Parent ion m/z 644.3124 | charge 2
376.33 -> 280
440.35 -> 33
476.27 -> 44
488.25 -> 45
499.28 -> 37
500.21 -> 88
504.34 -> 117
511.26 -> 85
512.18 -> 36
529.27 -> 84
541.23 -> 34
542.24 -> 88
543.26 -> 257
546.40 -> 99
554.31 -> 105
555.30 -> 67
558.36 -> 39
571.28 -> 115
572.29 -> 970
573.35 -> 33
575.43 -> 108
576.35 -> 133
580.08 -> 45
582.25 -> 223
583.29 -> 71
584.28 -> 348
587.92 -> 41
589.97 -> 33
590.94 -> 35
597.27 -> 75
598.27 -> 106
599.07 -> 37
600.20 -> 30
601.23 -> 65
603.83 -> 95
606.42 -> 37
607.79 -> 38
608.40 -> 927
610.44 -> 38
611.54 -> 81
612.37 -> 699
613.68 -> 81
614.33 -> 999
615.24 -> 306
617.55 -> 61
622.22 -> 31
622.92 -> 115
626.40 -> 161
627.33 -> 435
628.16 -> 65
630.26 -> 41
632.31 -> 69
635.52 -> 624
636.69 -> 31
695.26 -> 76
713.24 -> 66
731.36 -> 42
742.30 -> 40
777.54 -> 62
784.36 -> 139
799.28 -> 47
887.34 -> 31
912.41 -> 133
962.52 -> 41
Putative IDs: {"(tmt)-EESSHYIGH": 0.70}
Observed mass: 1286.610 Da
Matched peaks:
376.33 -> 280 unassigned
440.35 -> 33 unassigned
476.27 -> 44 unassigned
488.25 -> 45 b(2)
499.28 -> 37 unassigned
500.21 -> 88 unassigned
504.34 -> 117 unassigned
511.26 -> 85 unassigned
512.18 -> 36 unassigned
529.27 -> 84 unassigned
541.23 -> 34 unassigned
542.24 -> 88 unassigned
543.26 -> 257 unassigned
546.40 -> 99 unassigned
554.31 -> 105 unassigned
555.30 -> 67 unassigned
558.36 -> 39 unassigned
571.28 -> 115 unassigned
572.29 -> 970 unassigned
573.35 -> 33 unassigned
575.43 -> 108 b(3)
576.35 -> 133 unassigned
580.08 -> 45 unassigned
582.25 -> 223 unassigned
583.29 -> 71 unassigned
584.28 -> 348 unassigned
587.92 -> 41 unassigned
589.97 -> 33 unassigned
590.94 -> 35 unassigned
597.27 -> 75 unassigned
598.27 -> 106 unassigned
599.07 -> 37 unassigned
600.20 -> 30 unassigned
601.23 -> 65 unassigned
603.83 -> 95 unassigned
606.42 -> 37 unassigned
607.79 -> 38 unassigned
608.40 -> 927 unassigned
610.44 -> 38 unassigned
611.54 -> 81 unassigned
612.37 -> 699 unassigned
613.68 -> 81 unassigned
614.33 -> 999 unassigned
615.24 -> 306 unassigned
617.55 -> 61 unassigned
622.22 -> 31 unassigned
622.92 -> 115 unassigned
626.40 -> 161 y(5)
627.33 -> 435 unassigned
628.16 -> 65 unassigned
630.26 -> 41 unassigned
632.31 -> 69 unassigned
635.52 -> 624 parent-H2O 2+
636.69 -> 31 unassigned
695.26 -> 76 y(6)-H2O
713.24 -> 66 y(6)
731.36 -> 42 unassigned
742.30 -> 40 unassigned
777.54 -> 62 unassigned
784.36 -> 139 unassigned
799.28 -> 47 b(5)
887.34 -> 31 unassigned
912.41 -> 133 unassigned
962.52 -> 41 b(6)

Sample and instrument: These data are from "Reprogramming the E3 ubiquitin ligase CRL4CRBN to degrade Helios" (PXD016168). Sample: Homo sapiens. Experimental condition: run type: fraction series; strain: Jurkat; material: cells; health: T-cell acute lymphoblastic leukemia cell line; time: 4 hours; tmt channels: vehicle (DMSO) x3, ALV1 1 µM, ALV2 1 µM; fraction: 10. The digestion used trypsin. How were the spectra acquired? On Orbitrap Fusion Lumos, using CID. MS2 resolution: low (0.5 m/z tolerance).